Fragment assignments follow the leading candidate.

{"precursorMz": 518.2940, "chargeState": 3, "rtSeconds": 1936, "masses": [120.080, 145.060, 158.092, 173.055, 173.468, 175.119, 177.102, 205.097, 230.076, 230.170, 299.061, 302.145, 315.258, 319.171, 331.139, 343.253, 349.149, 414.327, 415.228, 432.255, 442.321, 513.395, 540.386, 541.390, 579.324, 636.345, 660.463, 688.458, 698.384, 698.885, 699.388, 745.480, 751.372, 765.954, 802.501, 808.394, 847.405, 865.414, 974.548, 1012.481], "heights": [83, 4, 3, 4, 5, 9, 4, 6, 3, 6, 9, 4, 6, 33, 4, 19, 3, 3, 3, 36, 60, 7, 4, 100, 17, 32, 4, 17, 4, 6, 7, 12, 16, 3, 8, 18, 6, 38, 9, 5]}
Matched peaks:
- y1, 175.12
- y3, 319.17
- y4, 432.26
- y5, 579.32
- y6, 636.35
- y7, 751.37
- y8, 808.39
- y9, 865.41
- y10, 1012.48
- b1, 343.25
- b2, 442.32
- b3, 541.39
- b4, 688.46
- b5, 745.48
- b6, 802.50
- b8, 974.55
- y1-NH3, 158.09
- y3-NH3, 302.15
- y4-NH3, 415.23
- y9-H2O, 847.41
- a1, 315.26
- a2, 414.33
- a3, 513.40
- a4, 660.46
- internal GS, 145.06
- internal GN[Deamidated], 173.06
- internal FG-CO, 177.10
- internal FG, 205.10
- internal GGN[Deamidated], 230.08
- immonium F, 120.08
- tag ion, 230.17
Interpretation: [TMT6plex]-IVVFGGN[Deamidated]GFLGSR
Assignment confidence: 0.99
Molecular formula: C69[13C]4H114N17[15N]O19; Precursor error: -0.7 ppm; Intensity explained: 93%; Bonds covered: 11 of 12; Order not fixed by the main ion series: G11-S12

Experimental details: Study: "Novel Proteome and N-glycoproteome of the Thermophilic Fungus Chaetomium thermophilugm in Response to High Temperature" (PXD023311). Origin (species): Thermochaetoides thermophila. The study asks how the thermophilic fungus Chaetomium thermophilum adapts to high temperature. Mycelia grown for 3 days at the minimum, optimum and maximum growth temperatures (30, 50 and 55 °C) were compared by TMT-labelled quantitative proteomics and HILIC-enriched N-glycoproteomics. The proteins were cleaved with trypsin. Data were collected with HCD fragmentation on Q Exactive Plus.